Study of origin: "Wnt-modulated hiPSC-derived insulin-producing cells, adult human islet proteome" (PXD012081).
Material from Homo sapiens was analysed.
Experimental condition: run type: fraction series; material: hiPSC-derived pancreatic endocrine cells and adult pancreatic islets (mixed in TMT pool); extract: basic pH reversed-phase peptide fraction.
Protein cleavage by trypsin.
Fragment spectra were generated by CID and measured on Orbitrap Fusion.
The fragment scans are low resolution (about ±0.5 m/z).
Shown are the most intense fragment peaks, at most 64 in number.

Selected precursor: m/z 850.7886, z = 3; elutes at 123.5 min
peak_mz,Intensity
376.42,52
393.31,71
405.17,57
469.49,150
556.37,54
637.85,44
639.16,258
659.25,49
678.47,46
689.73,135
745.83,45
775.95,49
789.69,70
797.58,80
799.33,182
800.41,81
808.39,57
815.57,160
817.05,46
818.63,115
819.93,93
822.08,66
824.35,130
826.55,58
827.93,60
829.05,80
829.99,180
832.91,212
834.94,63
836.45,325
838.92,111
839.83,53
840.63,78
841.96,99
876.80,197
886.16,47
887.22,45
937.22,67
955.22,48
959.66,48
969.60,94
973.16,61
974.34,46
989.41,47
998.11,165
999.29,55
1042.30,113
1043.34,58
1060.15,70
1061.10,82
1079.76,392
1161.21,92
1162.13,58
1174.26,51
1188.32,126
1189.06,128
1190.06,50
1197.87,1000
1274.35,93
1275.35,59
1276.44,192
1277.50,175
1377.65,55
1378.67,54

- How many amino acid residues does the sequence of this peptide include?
  It contains 18 residues.

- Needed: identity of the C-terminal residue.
  Arginine, R.

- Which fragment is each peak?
  y4	808.39
y5^2+	469.49
y8	1276.44
y9	1377.65
y9^2+	689.73
y10^2+	745.83
y12^2+	832.91
y13^2+	876.80
y15^2+	969.60
y16^2+	998.11
y17^2+	1079.76
b5	799.33
b6	886.16
b7	973.16
b8	1060.15
b10	1274.35
b10^2+	637.85
b17^2+	1189.06
b7-H2O	955.22
b8-H2O	1042.30
y12-NH3^2+ or y12-H2O^2+	824.35
b5 isotope	800.41
b7 isotope	974.34
b8-H2O isotope	1043.34
b10 isotope	1275.35
y8 isotope	1277.50
y9 isotope	1378.67

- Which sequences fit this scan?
  (+229.16)-YYGGESSSITPLEELYK(+229.16)R (0.99)

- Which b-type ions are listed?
  b5, b6, b7, b8, b10 and b17.